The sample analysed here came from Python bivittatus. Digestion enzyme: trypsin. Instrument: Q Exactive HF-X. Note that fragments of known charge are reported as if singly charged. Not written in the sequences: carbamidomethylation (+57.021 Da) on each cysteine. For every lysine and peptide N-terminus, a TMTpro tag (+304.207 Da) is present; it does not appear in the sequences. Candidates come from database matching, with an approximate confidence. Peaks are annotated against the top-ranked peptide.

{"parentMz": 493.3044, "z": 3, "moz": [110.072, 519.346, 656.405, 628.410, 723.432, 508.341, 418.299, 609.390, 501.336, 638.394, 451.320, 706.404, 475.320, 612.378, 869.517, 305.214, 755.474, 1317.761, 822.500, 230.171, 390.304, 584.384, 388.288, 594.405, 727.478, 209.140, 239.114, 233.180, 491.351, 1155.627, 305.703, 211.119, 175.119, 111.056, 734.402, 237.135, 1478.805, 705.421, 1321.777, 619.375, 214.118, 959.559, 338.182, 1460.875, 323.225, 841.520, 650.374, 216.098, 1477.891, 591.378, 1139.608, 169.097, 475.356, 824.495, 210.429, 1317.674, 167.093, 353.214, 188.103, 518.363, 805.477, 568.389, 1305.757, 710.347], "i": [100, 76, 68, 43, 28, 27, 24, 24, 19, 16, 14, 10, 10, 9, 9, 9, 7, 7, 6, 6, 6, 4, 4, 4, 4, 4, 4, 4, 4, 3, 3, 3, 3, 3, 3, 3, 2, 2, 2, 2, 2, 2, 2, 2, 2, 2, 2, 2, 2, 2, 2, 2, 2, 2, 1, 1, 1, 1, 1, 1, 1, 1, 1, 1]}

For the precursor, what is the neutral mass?
Neutral mass = 3 × (m/z − 1.00728) = 1476.891 Da.

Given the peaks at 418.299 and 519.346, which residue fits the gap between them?
Gap 101.047: threonine (T), residue mass 101.048.

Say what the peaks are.
- 451.320: y1
- 508.341: y2
- 609.390: y3
- 723.432: y4
- 822.500: y5
- 959.559: y6
- 418.299: b1
- 519.346: b2
- 656.405: b3
- 755.474: b4
- 869.517: b5
- 591.378: y3-H2O
- 705.421: y4-H2O
- 706.404: y4-NH3
- 353.214: y4-H2O(2+)
- 805.477: y5-NH3
- 501.336: b2-H2O
- 638.394: b3-H2O
- 390.304: a1
- 491.351: a2
- 628.410: a3
- 727.478: a4
- 841.520: a5
- 1477.891: p
- 188.103: int. NT-CO
- 209.140: int. HV-CO
- 211.119: int. TH-CO
- 214.118: int. VN
- 216.098: int. NT
- 237.135: int. HV
- 239.114: int. TH
- 338.182: int. THV
- 110.072: imm H
- 305.214: whole tag

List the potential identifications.
LTHVNTGK [very high, 99%]